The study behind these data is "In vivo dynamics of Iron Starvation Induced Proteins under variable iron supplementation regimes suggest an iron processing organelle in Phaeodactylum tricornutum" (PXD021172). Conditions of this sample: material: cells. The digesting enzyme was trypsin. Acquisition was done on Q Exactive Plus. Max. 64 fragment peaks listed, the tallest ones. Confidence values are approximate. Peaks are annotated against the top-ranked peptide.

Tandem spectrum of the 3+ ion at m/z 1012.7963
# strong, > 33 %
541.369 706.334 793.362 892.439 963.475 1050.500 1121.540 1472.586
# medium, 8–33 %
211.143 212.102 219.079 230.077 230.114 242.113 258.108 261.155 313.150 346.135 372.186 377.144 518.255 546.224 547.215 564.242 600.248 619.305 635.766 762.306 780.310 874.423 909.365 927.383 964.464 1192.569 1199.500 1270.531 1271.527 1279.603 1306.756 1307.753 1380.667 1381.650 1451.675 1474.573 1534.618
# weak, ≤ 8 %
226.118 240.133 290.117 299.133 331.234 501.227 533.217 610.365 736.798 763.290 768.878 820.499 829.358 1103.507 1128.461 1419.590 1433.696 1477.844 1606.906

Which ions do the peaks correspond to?
261.155,y2 +NK
518.255,y4 +QE
619.305,y5 +T
706.334,y6 +S
793.362,y7 +S
892.439,y8 +V
963.475,y9 +A
1050.500,y10 +S
1121.540,y11 +A
1192.569,y12 +A
1279.603,y13 +S
1380.667,y14 +T
1451.675,y15 +A
346.135,b4
564.242,b6 +FA
780.310,b8 +SE
927.383,b9 +F
1128.461,b11 +SN
1199.500,b12 +A
1270.531,b13 +A
1472.586,b15 +SD
372.186,y3-H2O
501.227,y4-NH3
874.423,y8-H2O
1433.696,y15-H2O
546.224,b6-H2O
547.215,b6-NH3
762.306,b8-H2O
763.290,b8-NH3
909.365,b9-H2O
212.102,internal-TQ-H2O
230.114,internal-TQ
258.108,internal-QE
1271.527,b13 isotope

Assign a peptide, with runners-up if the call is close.
NSGSFASEFSNAASDIATSAASAVSSTQENK
Chance of being right: 0.99

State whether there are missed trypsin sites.
No.

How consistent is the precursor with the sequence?
The deviation from the calculated m/z of 1012.7937 is +2.6 ppm.